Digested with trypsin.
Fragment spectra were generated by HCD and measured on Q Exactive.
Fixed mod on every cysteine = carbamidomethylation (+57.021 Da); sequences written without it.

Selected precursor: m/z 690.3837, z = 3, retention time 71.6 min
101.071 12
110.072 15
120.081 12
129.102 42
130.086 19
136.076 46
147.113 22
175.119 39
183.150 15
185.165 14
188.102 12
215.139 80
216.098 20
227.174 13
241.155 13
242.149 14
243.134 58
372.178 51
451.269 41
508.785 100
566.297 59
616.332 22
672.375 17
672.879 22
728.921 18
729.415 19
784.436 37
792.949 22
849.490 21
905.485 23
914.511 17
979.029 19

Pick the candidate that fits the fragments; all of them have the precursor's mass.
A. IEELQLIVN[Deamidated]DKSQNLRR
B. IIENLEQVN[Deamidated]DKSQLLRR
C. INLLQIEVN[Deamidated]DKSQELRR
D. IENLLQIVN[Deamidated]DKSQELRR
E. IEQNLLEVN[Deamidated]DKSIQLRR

Best fit: A
Looking at matched b and y ions, we get 10 for A, 2 for B, 1 for C, 2 for D and 3 for E.

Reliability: high
Ions assigned:
imm. Q	101.071
y1	175.119
int SQ-CO	188.102
a2	215.139
int SQ	216.098
int LI	227.174
int LQ	242.149
b2	243.134
b3	372.178
y7(2+)	451.269
y8(2+)	508.785
y9(2+)	566.297
y11(2+)	672.375
y11(2+)+i	672.879
y12(2+)	728.921
y13-NH3(2+)	784.436
y13(2+)	792.949
y14(2+)	849.490
y15-NH3(2+)	905.485